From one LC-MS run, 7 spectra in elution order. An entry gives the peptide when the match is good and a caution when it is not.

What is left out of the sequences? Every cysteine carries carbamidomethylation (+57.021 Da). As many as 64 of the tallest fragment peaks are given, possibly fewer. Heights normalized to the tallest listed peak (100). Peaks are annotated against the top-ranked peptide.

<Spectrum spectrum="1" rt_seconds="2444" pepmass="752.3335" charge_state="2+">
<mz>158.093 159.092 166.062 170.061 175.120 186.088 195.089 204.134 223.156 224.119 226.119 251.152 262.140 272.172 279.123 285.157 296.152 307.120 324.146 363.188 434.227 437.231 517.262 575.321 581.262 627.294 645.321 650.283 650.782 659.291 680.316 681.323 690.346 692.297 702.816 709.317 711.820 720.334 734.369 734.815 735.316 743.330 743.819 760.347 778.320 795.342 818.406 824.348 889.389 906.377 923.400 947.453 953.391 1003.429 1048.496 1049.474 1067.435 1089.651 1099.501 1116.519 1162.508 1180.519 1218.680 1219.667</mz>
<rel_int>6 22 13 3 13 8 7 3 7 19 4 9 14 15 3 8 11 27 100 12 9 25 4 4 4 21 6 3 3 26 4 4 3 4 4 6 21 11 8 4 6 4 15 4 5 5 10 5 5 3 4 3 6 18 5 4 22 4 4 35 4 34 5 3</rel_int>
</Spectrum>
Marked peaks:
  159.092 Imm-W
  223.156 internal-HL-CO
  251.152 internal-HL
  262.140 y2
  296.152 a2
  324.146 b2
  363.188 y3
  434.227 y4
  437.231 b3
  517.262 y5-CH4SO
  581.262 y5
  627.294 y11-CH4SO²⁺
  645.321 y6-CH4SO
  650.283 y11-H2O²⁺
  650.782 y11-NH3²⁺
  659.291 y11²⁺
  680.316 b5
  692.297 y6-NH3
  709.317 y6
  720.334 precursor-CH4SO²⁺
  743.330 precursor-H2O²⁺
  743.819 precursor-NH3²⁺
  760.347 y7-CH4SO
  778.320 b6-NH3
  795.342 b6
  824.348 y7
  889.389 y8-CH4SO
  906.377 b7-NH3
  923.400 b7
  953.391 y8
  1003.429 y9-CH4SO
  1067.435 y9
  1116.519 y10-CH4SO
  1162.508 y10-H2O
  1180.519 y10
Possible identities:
#1 WHLNEDQM(ox)ATDK	75%

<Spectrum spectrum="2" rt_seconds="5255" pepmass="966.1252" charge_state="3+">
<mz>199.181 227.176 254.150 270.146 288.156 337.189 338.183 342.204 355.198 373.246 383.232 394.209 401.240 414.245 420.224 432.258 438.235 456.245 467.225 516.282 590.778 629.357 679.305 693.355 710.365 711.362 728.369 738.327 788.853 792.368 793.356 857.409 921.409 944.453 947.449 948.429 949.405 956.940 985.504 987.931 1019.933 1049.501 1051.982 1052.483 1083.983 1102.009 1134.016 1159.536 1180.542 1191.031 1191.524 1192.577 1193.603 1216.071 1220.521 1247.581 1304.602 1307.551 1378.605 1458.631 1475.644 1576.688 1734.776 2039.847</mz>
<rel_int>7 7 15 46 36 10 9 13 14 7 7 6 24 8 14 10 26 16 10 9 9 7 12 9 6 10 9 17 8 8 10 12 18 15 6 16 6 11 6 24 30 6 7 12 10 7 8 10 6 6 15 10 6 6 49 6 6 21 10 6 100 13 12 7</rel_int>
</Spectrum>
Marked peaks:
  270.146 b3-H2O
  288.156 b3
  342.204 internal-LLD
  373.246 a4
  383.232 b4-H2O
  401.240 b4
  516.282 y4
  590.778 y9²⁺
  629.357 b6
  728.369 y6-CH4SO
  792.368 y6
  857.409 y7-CH4SO
  921.409 y7
  985.504 y8-CH4SO
  987.931 y16-CH4SO²⁺
  1019.933 y16²⁺
  1049.501 y8
  1051.982 b18²⁺
  1052.483 b18²⁺ isotope
  1083.983 y17²⁺
  1180.542 y9
  1191.031 y19²⁺
  1191.524 y19²⁺ isotope
  1247.581 y20²⁺
  1378.605 y11-H2O
  1576.688 y13-CH4SO
Possible identities:
#1 SSILLDVKPWDDETDMKEM(ox)ENQVR isolated at M+2	90%

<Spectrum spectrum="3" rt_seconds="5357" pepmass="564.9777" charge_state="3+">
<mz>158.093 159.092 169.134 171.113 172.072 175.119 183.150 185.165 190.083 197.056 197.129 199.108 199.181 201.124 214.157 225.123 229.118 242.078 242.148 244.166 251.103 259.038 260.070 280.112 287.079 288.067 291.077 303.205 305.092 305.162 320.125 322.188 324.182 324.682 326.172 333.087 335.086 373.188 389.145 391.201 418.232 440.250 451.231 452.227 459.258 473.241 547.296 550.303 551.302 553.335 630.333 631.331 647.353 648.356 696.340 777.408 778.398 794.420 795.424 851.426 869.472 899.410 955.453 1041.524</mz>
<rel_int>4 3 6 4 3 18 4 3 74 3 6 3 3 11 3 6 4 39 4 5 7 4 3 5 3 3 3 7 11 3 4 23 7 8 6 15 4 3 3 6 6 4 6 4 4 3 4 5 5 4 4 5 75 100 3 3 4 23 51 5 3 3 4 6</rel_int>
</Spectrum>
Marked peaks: -
Possible identities: no peptide assigned

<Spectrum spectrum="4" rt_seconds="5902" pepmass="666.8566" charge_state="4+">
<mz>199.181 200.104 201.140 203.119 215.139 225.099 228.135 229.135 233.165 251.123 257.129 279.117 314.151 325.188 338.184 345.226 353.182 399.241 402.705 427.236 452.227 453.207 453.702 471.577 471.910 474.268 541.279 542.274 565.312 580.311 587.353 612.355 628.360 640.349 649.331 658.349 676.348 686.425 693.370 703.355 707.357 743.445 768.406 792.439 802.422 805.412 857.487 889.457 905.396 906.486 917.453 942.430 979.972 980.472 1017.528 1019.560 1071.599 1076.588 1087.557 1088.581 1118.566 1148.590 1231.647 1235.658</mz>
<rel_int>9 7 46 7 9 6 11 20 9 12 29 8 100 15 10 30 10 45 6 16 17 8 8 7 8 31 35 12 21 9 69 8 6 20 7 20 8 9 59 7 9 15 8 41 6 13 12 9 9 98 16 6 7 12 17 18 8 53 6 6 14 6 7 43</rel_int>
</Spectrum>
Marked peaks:
  200.104 b2
  257.129 b3
  338.184 internal-SHL
  345.226 y3
  353.182 b4-NH3
  402.705 b8-H2O²⁺
  474.268 y4
  580.311 b6-H2O
  587.353 y5
  686.425 y6
  707.357 b13-NH3²⁺
  743.445 y7
  802.422 y21³⁺
  857.487 y8
  979.972 b18-NH3²⁺
  980.472 b18-NH3²⁺ isotope
  1017.528 y9
  1118.566 y10
  1148.590 b11-NH3
  1231.647 y11
Possible identities:
#1 QAGLIDSHLVMHQLTCNGVLEGIR isolated at M+3	90%

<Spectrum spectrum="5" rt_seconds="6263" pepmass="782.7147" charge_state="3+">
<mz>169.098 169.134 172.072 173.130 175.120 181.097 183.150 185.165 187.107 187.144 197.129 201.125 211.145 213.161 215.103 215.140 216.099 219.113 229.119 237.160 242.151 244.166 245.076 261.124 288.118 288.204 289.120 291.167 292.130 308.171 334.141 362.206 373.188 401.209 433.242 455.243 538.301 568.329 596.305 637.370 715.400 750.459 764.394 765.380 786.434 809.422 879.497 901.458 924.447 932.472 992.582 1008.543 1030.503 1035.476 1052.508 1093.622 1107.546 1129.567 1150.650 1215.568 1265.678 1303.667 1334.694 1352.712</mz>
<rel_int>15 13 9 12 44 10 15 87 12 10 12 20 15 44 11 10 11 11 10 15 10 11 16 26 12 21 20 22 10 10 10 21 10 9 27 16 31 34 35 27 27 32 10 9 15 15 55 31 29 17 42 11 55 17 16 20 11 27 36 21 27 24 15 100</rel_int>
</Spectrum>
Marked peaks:
  216.099 internal-AGS
  291.167 y3
  308.171 b3
  334.141 internal-FAD
  362.206 y4
  433.242 y5
  455.243 b4
  568.329 b5
  596.305 y6
  715.400 b6
  786.434 b7
  809.422 y8
  901.458 b8
  924.447 y9
  1030.503 b9
  1035.476 y10-NH3
  1052.508 y10
  1129.567 b10
  1215.568 y11
Possible identities:
#1 HGLFLFADEVYQDNVYAAGSK isolated at M+2	99%

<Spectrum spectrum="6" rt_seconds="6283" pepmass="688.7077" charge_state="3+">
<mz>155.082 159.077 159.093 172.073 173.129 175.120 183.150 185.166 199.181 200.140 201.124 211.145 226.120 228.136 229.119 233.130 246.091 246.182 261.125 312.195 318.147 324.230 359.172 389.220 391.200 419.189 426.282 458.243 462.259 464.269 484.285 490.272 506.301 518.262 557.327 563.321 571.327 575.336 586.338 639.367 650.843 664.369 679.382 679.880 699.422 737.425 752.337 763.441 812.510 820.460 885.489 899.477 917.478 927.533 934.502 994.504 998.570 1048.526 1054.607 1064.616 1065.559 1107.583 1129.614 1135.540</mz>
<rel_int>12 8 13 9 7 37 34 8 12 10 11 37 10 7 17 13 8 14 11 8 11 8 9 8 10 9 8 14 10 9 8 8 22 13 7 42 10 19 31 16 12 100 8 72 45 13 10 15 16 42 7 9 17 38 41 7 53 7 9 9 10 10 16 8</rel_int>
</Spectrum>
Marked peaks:
  155.082 internal-GP
  159.077 internal-TG
  172.073 internal-NG
  173.129 internal-VT-CO
  201.124 internal-VT
  229.119 internal-ID
  233.130 internal-PY-CO
  246.091 internal-MN
  246.182 y2
  261.125 internal-PY
  318.147 internal-GPY
  359.172 internal-PFN
  458.243 internal-PFNV
  464.269 b8²⁺
  506.301 y4
  563.321 y5
  571.327 internal-PFNVL
  586.338 b5
  650.843 b12²⁺
  664.369 y6
  699.422 b6
  763.441 y7
  812.510 b7
  820.460 y8
  917.478 y9-NH3
  927.533 b8
  934.502 y9
  998.570 b9
  1048.526 y10-NH3
  1129.614 b10
Possible identities:
#1 KPFNVLIDAMNGVTGPYVK isolated at M+1	99%

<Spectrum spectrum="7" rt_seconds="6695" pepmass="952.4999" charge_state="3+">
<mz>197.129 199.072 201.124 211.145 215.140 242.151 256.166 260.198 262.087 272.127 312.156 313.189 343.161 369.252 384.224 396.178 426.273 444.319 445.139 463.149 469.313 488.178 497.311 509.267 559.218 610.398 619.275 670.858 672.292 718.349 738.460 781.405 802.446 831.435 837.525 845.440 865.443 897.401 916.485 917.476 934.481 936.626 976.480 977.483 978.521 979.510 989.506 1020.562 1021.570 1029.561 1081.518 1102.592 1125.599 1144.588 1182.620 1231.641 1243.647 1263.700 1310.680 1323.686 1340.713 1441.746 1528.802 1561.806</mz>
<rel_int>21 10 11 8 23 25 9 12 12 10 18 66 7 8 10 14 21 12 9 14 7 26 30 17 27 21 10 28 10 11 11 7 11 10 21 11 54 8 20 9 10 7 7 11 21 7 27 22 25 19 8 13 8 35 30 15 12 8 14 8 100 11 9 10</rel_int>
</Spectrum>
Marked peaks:
  197.129 internal-PV
  242.151 internal-LQ
  260.198 y2
  262.087 internal-NM(ox)
  312.156 internal-PVD
  313.189 b3
  343.161 internal-VEN
  426.273 b4
  444.319 y4
  469.313 a5
  497.311 b5
  610.398 b6
  670.858 y12²⁺
  738.460 b7
  802.446 y7
  837.525 b8
  916.485 y8
  1029.561 y9
  1144.588 y10
  1243.647 y11
  1323.686 y12-NH3
  1340.713 y12
  1441.746 y13
  1528.802 y14
Possible identities:
#1 ALQLALQVVENM(ox)STPVDLNNEDALLK isolated at M+1	70%
#2 ALQLALQVVEN(deam)M(ox)STPVDLNNEDALLK	25%
The extra dalton could be deamidation or an isotope peak.

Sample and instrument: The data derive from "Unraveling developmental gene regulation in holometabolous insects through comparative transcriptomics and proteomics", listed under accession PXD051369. The sample comes from Bombyx mori. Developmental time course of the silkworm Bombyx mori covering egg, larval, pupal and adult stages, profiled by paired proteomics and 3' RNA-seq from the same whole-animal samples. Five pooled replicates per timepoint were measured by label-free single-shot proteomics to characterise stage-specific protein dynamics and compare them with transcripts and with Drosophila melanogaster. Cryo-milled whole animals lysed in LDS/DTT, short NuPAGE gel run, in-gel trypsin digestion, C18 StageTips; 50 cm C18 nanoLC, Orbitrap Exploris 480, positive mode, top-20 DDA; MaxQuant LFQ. The sample: material: whole animal; time: pupa, day 3 post-pupation; stage: pupa. The peptides come from proteins digested with trypsin. How were the spectra acquired? On Orbitrap Exploris 480, using HCD.